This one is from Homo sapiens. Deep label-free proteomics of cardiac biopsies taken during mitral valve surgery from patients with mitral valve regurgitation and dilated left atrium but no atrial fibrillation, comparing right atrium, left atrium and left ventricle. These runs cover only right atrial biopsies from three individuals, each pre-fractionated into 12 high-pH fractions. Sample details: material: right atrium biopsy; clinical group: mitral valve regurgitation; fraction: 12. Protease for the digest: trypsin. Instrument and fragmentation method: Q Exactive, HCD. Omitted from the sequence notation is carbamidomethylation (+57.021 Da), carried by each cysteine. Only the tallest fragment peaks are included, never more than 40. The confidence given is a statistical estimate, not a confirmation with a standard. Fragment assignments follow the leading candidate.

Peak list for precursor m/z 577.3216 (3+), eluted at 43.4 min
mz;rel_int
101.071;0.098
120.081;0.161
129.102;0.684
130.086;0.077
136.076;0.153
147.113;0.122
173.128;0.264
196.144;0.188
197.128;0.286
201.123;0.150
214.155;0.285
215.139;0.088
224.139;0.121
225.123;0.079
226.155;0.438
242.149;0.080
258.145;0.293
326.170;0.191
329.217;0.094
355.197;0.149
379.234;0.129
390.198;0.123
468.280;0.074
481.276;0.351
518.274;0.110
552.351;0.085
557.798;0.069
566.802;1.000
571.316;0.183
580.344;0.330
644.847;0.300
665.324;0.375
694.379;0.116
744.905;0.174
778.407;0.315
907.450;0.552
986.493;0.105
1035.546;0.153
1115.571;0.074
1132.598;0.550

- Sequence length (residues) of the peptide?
  The peptide has 15 residues.

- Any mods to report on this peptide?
  No reportable modification.

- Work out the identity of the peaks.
  y1 +K 147.113, y3 +NE 390.198, y5 +FQ 665.324, y6 +I 778.407, y7 +E 907.450, y8 +K 1035.546, y8^2 518.274, y9 +P 1132.598, y9^2 566.802, y11^2 +GV 644.847, y12^2 +V 694.379, y13^2 +T 744.905, b2 +QL 242.149, y1-H2O 129.102, y1-NH3 130.086, y2-H2O 258.145, y9-NH3 1115.571, y9-H2O^2 557.798, b2-H2O 224.139, b2-NH3 225.123, b3-NH3 326.170, b5-H2O 481.276, b6-H2O 580.344, a1 101.071, a2 214.155, precursor-H2O^3 571.316, int. TV-CO 173.128, int. VP 197.128, int. TV 201.123, int. LT 215.139, int. PK 226.155, int. PKE 355.197, int. PKEI 468.280, F immonium 120.081

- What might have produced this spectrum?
  QLTVGVPKEIFQNEK
Conf.: 99%

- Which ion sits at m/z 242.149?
  That peak, m/z 242.149, is b2: the first 2 residues (QL), charge 1+.